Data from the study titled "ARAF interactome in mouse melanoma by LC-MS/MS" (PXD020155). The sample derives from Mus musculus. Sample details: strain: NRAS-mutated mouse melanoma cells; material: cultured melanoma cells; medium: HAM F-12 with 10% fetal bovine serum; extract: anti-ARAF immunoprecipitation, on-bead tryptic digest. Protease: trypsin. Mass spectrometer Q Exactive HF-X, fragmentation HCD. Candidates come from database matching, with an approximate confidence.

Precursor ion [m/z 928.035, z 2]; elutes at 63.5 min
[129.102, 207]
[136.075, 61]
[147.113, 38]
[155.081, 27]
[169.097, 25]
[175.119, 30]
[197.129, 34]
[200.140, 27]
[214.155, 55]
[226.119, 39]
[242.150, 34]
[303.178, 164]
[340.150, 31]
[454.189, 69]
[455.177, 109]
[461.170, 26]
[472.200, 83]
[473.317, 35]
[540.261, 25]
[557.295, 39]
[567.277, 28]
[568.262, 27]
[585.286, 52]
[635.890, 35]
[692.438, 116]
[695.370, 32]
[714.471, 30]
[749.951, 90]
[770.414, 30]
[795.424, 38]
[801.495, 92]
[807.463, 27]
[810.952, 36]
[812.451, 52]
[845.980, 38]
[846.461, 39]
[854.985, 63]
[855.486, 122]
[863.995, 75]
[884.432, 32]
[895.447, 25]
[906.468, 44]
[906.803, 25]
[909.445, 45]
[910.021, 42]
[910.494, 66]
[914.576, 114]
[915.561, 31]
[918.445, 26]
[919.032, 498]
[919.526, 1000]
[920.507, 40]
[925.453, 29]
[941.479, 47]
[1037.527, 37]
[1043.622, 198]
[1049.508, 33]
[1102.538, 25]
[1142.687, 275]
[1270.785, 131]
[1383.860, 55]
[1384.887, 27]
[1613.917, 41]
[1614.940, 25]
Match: QLDDLKVELSQLRVAK (99%)
Formula: C81H143N23O26; Intensity explained: 80%; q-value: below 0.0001; Protein match: Large ribosomal subunit protein uL29 (Rpl35, Q6ZWV7); Protein positions: 20-35; Protein's organism: Mus musculus
Peak annotations: y1 = 147.113, y4 = 473.317, y6 = 714.471, y7 = 801.495, y8 = 914.576, y9 = 1043.622, y10 = 1142.687, y11 = 1270.785, y11^2 = 635.890, y12 = 1383.860, y12^2 = 692.438, y13^2 = 749.951, y14 = 1613.917, y14^2 = 807.463, y15^2 = 863.995, b2 = 242.150, b4 = 472.200, b5 = 585.286, b7 = 812.451, b8 = 941.479, b15^2 = 854.985, y1-H2O = 129.102, y2-H2O = 200.140, y15-NH3^2 = 855.486, b3-NH3 = 340.150, b4-H2O = 454.189, b4-NH3 = 455.177, b5-H2O = 567.277, b5-NH3 = 568.262, b6-H2O = 695.370, b7-NH3 = 795.424, b14-NH3^2 = 810.952, b15-H2O^2 = 845.980, b15-NH3^2 = 846.461, a2 = 214.155, a5 = 557.295, p-H2O^2 = 919.032, p-NH3^2 = 919.526